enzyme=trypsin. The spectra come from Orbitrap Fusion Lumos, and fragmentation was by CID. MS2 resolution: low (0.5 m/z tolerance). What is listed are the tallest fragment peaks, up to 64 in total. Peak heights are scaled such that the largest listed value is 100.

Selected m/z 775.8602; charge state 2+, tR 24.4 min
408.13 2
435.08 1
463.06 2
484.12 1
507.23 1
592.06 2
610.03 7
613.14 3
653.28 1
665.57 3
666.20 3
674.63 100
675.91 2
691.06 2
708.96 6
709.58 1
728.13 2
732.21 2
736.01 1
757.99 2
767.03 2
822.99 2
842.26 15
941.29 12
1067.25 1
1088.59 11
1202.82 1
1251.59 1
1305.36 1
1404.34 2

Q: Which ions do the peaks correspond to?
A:
484.12  y4
613.14  y5 +E
728.13  y6 +D
842.26  y7 +N
941.29  y8 +V
1088.59  y9 +F
674.63  y11^2+ +PY
463.06  b4
610.03  b5 +F
708.96  b6 +V
1067.25  b9 +NDE
1305.36  b11 +TH
1404.34  b12 +V
665.57  y11-H2O^2+

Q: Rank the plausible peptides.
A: SDPYFVNDETHVK
Match probability: 0.99
Alternatives: nothing close

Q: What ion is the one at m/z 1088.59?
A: The ion observed at m/z 1088.59 is y9. It represents the last 9 residues (FVNDETHVK), charge 1+.

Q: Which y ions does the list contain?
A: y4, y5, y6, y7, y8, y9 and y11.